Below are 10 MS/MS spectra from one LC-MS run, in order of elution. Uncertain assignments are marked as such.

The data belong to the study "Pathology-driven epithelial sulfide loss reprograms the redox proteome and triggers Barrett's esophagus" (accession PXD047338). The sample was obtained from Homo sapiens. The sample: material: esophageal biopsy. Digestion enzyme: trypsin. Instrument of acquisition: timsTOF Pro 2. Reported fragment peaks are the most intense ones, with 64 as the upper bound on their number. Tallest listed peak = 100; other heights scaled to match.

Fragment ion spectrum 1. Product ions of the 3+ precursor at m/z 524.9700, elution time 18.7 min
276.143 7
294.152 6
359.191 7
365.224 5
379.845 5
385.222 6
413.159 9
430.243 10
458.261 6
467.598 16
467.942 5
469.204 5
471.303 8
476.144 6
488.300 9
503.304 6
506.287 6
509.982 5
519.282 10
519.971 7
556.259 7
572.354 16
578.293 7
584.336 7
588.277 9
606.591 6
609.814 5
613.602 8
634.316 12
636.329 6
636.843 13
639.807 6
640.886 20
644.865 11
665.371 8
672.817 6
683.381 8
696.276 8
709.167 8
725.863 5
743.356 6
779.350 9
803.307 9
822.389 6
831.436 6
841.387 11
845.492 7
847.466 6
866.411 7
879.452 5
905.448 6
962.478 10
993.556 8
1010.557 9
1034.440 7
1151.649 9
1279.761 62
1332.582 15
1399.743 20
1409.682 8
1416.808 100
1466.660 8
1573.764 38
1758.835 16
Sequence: GVHLRPVNQTARPK - strong
Chemical formula: C68H117N25O18; Bond coverage: 6 of 13; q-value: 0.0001; Species: Homo sapiens
Peak assignments: 276.14 -> b3-H2O+ | 294.15 -> b3+ | 471.30 -> y4+ | 572.35 -> y5+ | 665.37 -> b12++ | 683.38 -> y6-NH3+ | 993.56 -> y9-NH3+ | 1010.56 -> y9+ | 1279.76 -> y11+ | 1416.81 -> y12+

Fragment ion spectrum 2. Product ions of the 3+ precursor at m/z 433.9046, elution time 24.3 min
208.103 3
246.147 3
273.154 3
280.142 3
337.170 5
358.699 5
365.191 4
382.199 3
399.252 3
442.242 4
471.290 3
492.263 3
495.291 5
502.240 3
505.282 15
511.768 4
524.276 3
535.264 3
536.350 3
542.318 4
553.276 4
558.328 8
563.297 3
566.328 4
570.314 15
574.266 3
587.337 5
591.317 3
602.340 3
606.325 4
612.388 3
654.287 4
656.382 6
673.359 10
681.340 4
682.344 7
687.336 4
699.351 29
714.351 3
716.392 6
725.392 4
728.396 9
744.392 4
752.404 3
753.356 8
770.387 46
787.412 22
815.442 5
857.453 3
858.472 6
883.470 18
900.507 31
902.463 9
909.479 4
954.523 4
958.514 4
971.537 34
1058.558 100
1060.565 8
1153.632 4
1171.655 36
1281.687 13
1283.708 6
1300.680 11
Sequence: QLSALAEQQRR - very strong
Chemical formula: C53H94N20O18; Bond coverage: 8 of 10; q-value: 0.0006
Peak assignments: 358.70 -> y5++ | 442.24 -> y7-NH3++ | 495.29 -> b5-H2O+ | 563.30 -> b10++ | 566.33 -> b6-H2O+ | 570.31 -> y4-NH3+ | 587.34 -> y4+ | 699.35 -> y5-NH3+ | 716.39 -> y5+ | 770.39 -> y6-NH3+ | 787.41 -> y6+ | 883.47 -> y7-NH3+ | 900.51 -> y7+ | 954.52 -> y8-NH3+ | 971.54 -> y8+ | 1058.56 -> y9+ | 1153.63 -> y10-H2O+ | 1171.66 -> y10+

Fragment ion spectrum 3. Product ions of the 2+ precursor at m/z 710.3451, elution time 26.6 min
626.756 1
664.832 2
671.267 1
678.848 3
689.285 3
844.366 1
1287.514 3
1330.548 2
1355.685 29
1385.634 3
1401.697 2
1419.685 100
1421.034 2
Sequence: IRELEEAM[Oxidation]AGER - weak
Peak assignments: 1419.69 -> parent+

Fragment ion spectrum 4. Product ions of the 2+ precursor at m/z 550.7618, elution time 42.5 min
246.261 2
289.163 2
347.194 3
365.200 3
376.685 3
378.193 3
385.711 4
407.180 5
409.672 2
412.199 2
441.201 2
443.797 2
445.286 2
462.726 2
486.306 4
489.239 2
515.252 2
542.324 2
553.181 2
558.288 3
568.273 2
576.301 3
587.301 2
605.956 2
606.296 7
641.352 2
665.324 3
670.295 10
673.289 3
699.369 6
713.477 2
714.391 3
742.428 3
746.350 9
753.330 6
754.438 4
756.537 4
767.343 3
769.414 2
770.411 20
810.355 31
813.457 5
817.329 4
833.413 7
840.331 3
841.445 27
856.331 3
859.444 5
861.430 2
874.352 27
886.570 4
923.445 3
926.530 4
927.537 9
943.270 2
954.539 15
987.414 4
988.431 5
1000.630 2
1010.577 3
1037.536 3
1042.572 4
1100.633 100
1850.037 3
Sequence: LLGM[Oxidation]SFM[Oxidation]NR - strong
Chemical formula: C46H77N13O14S2; Bond coverage: 5 of 8; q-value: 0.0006; Species: Homo sapiens
Peak assignments: 289.16 -> y2+ | 606.30 -> y5-CH4SO+ | 665.32 -> b6+ | 670.30 -> y5+ | 753.33 -> y6-CH4SO+ | 810.36 -> y7-CH4SO+ | 817.33 -> y6+ | 874.35 -> y7+

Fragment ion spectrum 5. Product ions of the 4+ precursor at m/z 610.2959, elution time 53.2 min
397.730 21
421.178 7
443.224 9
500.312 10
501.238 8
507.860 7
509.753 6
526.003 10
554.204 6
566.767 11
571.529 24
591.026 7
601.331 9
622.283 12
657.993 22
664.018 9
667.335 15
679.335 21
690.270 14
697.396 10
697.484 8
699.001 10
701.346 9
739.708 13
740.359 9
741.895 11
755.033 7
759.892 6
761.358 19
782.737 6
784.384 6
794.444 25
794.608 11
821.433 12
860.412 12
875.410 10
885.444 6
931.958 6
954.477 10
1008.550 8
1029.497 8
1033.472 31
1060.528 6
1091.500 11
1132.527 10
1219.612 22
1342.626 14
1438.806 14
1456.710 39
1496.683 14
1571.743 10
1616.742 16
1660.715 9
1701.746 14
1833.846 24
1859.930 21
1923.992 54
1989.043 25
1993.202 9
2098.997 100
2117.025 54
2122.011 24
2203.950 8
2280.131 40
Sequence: SAYQEAM[Oxidation]DISKKEM[Oxidation]PPTNPIR - strong
Chemical formula: C103H168N28O36S2; Bond coverage: 7 of 20; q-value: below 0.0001; Species: Homo sapiens
Peak assignments: 397.73 -> y7++ | 697.40 -> y6+ | 784.38 -> y20+++ | 794.44 -> y7+ | 821.43 -> y14++ | 1132.53 -> b20++ | 1859.93 -> y16+ | 2099.00 -> y18-H2O+ | 2117.03 -> y18+

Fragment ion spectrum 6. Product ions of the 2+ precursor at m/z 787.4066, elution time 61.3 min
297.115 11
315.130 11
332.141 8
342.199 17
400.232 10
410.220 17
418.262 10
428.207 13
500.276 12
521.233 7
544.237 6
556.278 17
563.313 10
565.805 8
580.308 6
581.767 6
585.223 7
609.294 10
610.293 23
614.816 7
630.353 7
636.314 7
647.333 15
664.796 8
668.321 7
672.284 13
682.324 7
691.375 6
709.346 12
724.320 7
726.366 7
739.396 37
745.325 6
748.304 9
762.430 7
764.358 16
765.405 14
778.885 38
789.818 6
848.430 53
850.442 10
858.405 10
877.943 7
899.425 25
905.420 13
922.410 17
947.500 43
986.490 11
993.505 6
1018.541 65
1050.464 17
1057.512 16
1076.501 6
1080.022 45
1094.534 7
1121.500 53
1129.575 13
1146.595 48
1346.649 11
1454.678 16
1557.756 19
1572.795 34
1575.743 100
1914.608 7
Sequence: EANIQAVDSEVGLTK - strong
Chemical formula: C66H112N18O26; Bond coverage: 6 of 14; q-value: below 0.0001; Species: Homo sapiens
Peak assignments: 297.12 -> b3-H2O+ | 315.13 -> b3+ | 418.26 -> y4+ | 428.21 -> b4+ | 556.28 -> b5+ | 609.29 -> b6-H2O+ | 610.29 -> b6-NH3+ | 630.35 -> y12++ | 709.35 -> b7-NH3+ | 726.37 -> b7+ | 778.89 -> parent-NH3++ | 848.43 -> y8+ | 947.50 -> y9+ | 1018.54 -> y10+ | 1129.58 -> y11-NH3+ | 1146.60 -> y11+
Likely co-fragmented peptide: LDLIAQQM[Oxidation]M[Oxidation]PEVR/2 at m/z 788.39, with 342.20 -> b3+ | 922.41 -> y7+ | 1050.46 -> y8+ | 1076.50 -> b9+ | 1121.50 -> y9+

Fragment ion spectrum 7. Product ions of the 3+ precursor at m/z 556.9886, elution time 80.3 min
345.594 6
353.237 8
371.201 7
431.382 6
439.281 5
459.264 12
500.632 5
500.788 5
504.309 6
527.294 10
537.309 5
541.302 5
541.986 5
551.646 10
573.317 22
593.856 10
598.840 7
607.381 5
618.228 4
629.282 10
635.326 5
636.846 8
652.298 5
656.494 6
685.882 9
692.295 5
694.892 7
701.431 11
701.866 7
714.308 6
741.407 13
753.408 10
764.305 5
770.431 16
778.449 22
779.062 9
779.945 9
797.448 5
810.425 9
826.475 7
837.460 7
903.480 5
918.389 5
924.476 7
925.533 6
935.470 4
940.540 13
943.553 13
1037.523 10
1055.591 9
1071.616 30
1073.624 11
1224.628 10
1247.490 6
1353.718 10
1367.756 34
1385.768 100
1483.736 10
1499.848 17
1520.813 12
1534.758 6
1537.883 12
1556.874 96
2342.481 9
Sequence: LGINSLQELKQNIAK - strong
Chemical formula: C73H129N21O23; Bond coverage: 5 of 14; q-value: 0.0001; Species: Homo sapiens
Peak assignments: 371.20 -> internal KQN | 701.43 -> y6+ | 741.41 -> y13-NH3++ | 753.41 -> b14-NH3++ | 778.45 -> y14++ | 837.46 -> b8-H2O+ | 925.53 -> y8-H2O+ | 943.55 -> y8+ | 1071.62 -> y9+ | 1367.76 -> y12-H2O+ | 1385.77 -> y12+ | 1537.88 -> y14-H2O+

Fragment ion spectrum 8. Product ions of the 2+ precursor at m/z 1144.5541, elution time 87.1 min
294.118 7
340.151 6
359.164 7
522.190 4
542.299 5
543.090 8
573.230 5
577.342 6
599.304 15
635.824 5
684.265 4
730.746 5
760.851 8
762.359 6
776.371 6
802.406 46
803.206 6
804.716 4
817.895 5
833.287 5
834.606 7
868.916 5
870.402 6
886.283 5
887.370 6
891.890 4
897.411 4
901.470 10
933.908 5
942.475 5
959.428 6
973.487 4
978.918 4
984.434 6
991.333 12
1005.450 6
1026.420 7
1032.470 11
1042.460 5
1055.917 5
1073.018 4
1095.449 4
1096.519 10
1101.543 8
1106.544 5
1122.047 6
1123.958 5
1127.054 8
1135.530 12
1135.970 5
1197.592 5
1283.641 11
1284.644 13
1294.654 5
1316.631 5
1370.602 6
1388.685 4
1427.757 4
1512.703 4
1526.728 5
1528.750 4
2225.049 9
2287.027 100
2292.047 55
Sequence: DELQLYGDAPGEVVPSGESGLR - weak
Peak assignments: 340.15 -> b3-H2O+ | 599.30 -> b5+ | 762.36 -> b6+ | 802.41 -> y8+ | 901.47 -> y9+ | 1005.45 -> b9+ | 1135.53 -> parent-H2O++ | 1283.64 -> y13+ | 1284.64 -> y13+ isotope | 1370.60 -> b13-NH3+ | 1526.73 -> y16+

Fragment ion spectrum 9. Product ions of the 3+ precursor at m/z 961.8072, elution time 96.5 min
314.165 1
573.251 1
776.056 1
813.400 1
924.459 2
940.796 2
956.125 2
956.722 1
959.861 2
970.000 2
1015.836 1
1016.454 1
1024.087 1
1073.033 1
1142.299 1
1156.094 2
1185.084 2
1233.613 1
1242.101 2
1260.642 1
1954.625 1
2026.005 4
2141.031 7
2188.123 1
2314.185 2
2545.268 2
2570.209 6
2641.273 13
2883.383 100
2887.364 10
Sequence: LEASDGGLDSAELAAELGM[Oxidation]EHQAVVGAVK - strong
Chemical formula: C121H199N33O46S; Bond coverage: 8 of 28; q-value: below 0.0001; Species: Homo sapiens
Peak assignments: 314.17 -> b3+ | 573.25 -> b6+ | 956.13 -> parent-NH3+++ | 970.00 -> y19++ | 1016.45 -> b11+ | 1156.09 -> y23++ | 1233.61 -> y25-NH3++ | 1242.10 -> y25++ | 2026.01 -> y20+ | 2141.03 -> y21+ | 2570.21 -> y26+ | 2641.27 -> y27+ | 2883.38 -> parent+

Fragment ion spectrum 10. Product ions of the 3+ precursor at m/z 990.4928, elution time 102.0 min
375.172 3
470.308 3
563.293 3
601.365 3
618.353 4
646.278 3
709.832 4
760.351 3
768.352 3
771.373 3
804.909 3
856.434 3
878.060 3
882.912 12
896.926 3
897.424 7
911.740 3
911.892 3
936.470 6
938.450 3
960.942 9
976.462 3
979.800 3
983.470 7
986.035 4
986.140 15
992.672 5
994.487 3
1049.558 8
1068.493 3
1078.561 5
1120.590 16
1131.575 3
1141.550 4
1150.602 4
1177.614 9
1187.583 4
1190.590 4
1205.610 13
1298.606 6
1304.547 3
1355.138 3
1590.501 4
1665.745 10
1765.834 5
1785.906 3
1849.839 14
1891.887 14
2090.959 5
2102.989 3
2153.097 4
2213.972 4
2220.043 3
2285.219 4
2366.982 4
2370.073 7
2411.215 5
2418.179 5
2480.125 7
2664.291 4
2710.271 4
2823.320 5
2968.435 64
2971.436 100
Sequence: FRQQFTQLAGPDM[Oxidation]EVGATDLM[Oxidation]NILNK - strong
Chemical formula: C128H205N35O42S2; Bond coverage: 10 of 25; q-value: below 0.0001; Species: Homo sapiens
Peak assignments: 601.37 -> y5+ | 760.35 -> b13-NH3++ | 882.91 -> b15++ | 896.93 -> y16++ | 897.42 -> y16++ isotope | 936.47 -> b7+ | 938.45 -> b17-NH3++ | 960.94 -> y18++ | 1049.56 -> b8+ | 1120.59 -> b9+ | 1131.58 -> y10-NH3+ | 1177.61 -> b10+ | 1187.58 -> y11-H2O+ | 1205.61 -> y11+ | 1298.61 -> b23++ | 1355.14 -> b24++ | 1665.75 -> b14+ | 1849.84 -> y17+ | 2090.96 -> b19-H2O+ | 2823.32 -> b25+